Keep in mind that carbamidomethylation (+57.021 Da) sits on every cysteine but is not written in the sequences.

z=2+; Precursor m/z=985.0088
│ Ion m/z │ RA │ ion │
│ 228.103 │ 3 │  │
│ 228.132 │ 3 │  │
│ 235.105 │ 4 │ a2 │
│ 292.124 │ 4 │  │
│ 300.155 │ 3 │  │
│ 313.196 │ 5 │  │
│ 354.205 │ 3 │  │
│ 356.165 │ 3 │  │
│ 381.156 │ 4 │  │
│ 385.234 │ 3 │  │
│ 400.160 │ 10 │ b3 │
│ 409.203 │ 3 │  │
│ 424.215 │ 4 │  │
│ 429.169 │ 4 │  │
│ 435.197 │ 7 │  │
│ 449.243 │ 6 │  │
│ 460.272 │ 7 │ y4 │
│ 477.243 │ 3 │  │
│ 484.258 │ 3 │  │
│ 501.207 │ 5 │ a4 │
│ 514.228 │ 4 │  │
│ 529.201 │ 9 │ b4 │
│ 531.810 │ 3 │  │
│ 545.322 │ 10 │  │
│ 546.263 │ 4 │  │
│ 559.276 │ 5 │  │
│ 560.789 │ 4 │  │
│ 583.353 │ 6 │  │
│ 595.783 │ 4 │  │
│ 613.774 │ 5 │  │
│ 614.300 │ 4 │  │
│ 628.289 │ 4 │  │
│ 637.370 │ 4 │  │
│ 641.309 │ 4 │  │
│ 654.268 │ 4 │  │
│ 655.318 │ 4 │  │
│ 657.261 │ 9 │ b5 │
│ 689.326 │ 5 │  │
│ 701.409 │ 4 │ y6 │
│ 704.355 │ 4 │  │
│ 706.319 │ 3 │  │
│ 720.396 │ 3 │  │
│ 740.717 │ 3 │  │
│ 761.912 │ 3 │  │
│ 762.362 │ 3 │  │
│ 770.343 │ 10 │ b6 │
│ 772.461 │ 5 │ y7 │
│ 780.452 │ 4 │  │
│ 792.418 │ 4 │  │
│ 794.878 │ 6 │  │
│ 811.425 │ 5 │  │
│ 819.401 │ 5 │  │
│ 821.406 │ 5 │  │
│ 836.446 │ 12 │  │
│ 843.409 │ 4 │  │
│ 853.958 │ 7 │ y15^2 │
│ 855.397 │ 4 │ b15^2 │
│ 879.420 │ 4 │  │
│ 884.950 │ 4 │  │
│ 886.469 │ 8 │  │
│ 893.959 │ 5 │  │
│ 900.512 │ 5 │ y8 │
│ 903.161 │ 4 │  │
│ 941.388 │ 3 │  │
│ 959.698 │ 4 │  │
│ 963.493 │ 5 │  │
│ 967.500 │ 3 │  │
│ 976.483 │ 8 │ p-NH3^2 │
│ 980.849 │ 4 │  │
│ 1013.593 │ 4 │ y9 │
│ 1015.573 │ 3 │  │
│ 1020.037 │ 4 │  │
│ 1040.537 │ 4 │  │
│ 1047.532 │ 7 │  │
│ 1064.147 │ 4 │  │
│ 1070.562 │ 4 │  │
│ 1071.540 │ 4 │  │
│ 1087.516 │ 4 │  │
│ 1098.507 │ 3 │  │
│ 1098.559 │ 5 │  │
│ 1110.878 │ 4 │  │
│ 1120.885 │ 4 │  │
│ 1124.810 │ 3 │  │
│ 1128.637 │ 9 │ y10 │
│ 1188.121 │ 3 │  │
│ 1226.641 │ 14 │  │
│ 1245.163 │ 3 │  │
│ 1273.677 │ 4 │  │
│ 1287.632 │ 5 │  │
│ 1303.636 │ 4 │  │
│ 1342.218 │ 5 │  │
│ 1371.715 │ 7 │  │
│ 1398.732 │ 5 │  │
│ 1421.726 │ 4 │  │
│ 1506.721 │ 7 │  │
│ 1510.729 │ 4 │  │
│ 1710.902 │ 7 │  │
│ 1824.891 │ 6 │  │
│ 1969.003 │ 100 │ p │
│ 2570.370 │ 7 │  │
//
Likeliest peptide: DFHEQIADLQAQIAELK (prob. 0.99)
Modified residues: none
Precursor error: +4.0 ppm
Intensity explained: 34%
Cleavages seen: 12 of 16
Taxon: Mus musculus
Termini: one end was not made by the enzyme
Residues whose order the peaks leave open: D1-F2, Q12-I13, A14-E15, L16-K17

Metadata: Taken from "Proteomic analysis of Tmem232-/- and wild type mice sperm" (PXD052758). The sample is from Mus musculus. Experimental condition: material: sperm from caudal epididymis; time: 8 weeks old; multiplexed genotypes: Tmem232 knockout and wild type. Cleaved with trypsin. The mass spectrometer was timsTOF Pro. Charge deconvolution was applied to those fragments whose charge was readable.